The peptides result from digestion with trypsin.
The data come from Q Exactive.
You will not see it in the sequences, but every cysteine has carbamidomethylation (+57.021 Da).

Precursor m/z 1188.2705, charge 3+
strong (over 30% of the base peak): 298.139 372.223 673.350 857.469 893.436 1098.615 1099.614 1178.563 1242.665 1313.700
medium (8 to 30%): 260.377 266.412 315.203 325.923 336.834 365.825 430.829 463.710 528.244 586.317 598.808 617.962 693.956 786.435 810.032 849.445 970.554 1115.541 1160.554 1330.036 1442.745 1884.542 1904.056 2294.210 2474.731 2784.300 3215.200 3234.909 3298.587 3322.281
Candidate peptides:
1. AYGSGLSSGIVGEPAEFTVNALEAGSGALALSVDGPAK (prob. 90%)
Theoretical neutral mass: 3561.7839 Da | Error: +1.6 ppm | Share of listed intensity explained: 55% | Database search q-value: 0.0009 | Neutral mass: 3561.790 Da | Order taken from the database: A1-I10, V11-E13, P14-L22, G25-S26, G27-A28, V33-D34, P36-K38
Assignments: 298.14: internal EPA | 315.20: y3 | 372.22: y4 | 586.32: y6 | 673.35: y7 | 786.44: y8 | 857.47: y9 | 893.44: b10 | 970.55: y10 | 1098.62: y12 | 1160.55: b13-H2O | 1178.56: b13 | 1242.67: y14 | 1313.70: y15 | 1442.75: y16